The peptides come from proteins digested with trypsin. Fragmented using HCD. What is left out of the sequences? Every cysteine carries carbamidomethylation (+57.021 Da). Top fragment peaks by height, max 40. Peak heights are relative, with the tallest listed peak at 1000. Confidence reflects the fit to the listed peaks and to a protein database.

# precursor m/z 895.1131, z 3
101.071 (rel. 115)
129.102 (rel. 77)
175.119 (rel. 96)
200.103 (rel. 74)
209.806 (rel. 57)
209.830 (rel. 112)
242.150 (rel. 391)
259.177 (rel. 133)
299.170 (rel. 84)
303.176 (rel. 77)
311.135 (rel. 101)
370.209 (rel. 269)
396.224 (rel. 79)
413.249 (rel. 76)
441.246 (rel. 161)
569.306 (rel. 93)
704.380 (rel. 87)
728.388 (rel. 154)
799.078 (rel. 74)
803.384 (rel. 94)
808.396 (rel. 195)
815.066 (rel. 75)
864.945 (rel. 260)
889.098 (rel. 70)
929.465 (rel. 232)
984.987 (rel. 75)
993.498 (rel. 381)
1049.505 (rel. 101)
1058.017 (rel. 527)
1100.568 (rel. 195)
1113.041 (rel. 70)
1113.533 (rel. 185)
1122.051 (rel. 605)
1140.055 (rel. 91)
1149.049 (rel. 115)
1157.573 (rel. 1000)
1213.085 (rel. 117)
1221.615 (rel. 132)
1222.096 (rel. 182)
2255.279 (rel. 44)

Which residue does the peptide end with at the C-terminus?
Arginine, i.e. R.

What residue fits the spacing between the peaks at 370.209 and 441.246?
The separation is 71.037, consistent with alanine (A) at residue mass 71.037.

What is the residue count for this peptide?
Number of residues: 23.

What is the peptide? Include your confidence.
AGLQAQEQELCRAQGQQEELLQR
Match confidence: 0.99

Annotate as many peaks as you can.
m/z 175.119: y1
m/z 303.176: y2
m/z 1100.568: y9
m/z 728.388: y12++
m/z 808.396: y13++
m/z 864.945: y14++
m/z 929.465: y15++
m/z 993.498: y16++
m/z 1058.017: y17++
m/z 1122.051: y18++
m/z 1157.573: y19++
m/z 242.150: b3
m/z 370.209: b4
m/z 441.246: b5
m/z 569.306: b6
m/z 984.987: y16-NH3++
m/z 1049.505: y17-NH3++
m/z 1113.041: y18-H2O++
m/z 1113.533: y18-NH3++
m/z 1149.049: y19-NH3++
m/z 1213.085: y20-NH3++
m/z 101.071: a2
m/z 413.249: a5
m/z 889.098: precursor-H2O+++
m/z 200.103: QA internal
m/z 299.170: GLQ internal

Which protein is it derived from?
Serine/threonine-protein kinase MRCK gamma (CDC42BPG, Q6DT37), residues 503 to 525.

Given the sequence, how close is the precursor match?
The calculated m/z equals 895.1121; accordingly, the error equals +1.2 ppm.